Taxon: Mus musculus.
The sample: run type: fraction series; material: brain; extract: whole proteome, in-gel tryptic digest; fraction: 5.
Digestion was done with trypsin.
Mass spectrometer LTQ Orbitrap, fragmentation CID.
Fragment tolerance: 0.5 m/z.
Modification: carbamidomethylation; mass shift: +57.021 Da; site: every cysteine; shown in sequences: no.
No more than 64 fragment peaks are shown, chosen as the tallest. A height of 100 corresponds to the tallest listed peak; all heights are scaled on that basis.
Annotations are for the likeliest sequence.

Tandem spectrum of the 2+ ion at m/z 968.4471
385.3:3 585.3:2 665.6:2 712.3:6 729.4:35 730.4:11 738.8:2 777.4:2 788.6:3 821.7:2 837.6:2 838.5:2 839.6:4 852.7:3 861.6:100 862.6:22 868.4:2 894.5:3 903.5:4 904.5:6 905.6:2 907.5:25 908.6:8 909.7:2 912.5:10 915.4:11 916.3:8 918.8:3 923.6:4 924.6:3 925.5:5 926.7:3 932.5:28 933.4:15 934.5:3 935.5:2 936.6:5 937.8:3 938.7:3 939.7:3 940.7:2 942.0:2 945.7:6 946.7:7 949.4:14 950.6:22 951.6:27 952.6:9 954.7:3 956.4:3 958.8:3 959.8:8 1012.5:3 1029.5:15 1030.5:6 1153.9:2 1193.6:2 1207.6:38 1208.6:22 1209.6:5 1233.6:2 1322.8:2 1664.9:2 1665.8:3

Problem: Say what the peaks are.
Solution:
- y7, 907.5
- y10 +GQD, 1207.6
- y11 +D, 1322.8
- y14 +NEV, 1664.9
- b6, 729.4
- b9 +GQD, 1029.5
- b6-NH3, 712.3
- b9-NH3, 1012.5
- b6 iso1, 730.4
- y7 iso1, 908.6
- b9 iso1, 1030.5
- y10 iso1, 1208.6
- y14 iso1, 1665.8

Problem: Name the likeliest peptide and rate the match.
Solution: RDNEVDGQDYHFVVSR - confident